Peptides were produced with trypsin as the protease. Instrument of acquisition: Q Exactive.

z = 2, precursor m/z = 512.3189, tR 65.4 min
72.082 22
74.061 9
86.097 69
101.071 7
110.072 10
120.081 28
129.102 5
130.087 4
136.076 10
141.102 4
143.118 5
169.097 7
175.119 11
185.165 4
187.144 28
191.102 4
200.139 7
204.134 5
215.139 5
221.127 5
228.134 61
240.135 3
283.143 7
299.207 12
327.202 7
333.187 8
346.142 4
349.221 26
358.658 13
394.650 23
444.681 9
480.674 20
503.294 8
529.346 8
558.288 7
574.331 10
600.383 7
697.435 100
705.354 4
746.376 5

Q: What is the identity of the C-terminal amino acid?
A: R, arginine.

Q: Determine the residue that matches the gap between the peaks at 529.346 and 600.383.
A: The difference is 71.037, which corresponds to alanine (A), residue mass 71.037.

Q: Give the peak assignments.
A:
- 697.435: y7
- 86.097: immonium L/I
- 228.134: b3
- 349.221: y7(2+)
- 72.082: immonium V
- 299.207: a4
- 175.119: y1
- 529.346: y5
- 200.139: a3
- 600.383: y6
- 169.097: int PA
- 327.202: b4
- 141.102: int PA-CO
- 240.135: int PAA

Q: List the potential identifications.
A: GGLVPAAIVAR
Confidence in the match: confident

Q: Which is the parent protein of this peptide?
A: Xanthine-guanine phosphoribosyltransferase (gpt, A0A3G8M0B4, Methylocystis rosea), residues 41 to 51.

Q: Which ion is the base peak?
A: Identity of m/z 697.435: y7 - the last 7 residues (PAAIVAR), charge 1+.

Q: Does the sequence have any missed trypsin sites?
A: No site was missed.

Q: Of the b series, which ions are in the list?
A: b3 and b4.